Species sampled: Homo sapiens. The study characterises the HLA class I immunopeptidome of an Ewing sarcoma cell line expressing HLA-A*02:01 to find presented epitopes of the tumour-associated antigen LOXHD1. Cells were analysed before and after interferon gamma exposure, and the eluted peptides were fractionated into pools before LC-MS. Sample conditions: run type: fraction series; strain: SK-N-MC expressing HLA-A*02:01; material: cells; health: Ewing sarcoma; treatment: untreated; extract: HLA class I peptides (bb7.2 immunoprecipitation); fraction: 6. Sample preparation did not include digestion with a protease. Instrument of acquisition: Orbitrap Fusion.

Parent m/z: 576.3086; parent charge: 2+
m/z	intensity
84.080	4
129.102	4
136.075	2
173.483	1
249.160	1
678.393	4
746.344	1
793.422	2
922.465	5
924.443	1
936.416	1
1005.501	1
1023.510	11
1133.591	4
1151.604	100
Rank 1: KTEDYLRQV (near certain)
Elemental formula: C50H82N14O17; Calculated monoisotopic mass: 1150.5982 Da; Backbone bonds with an ion: 4 of 8; Organism: Homo sapiens; Neutral mass: 1150.603 Da
Ion assignments:
84.080	4	immonium K-NH3
129.102	4	?
136.075	2	immonium Y
173.483	1	?
249.160	1	?
678.393	4	y5
746.344	1	?
793.422	2	y6
922.465	5	y7
924.443	1	?
936.416	1	?
1005.501	1	y8-H2O
1023.510	11	y8
1133.591	4	?
1151.604	100	precursor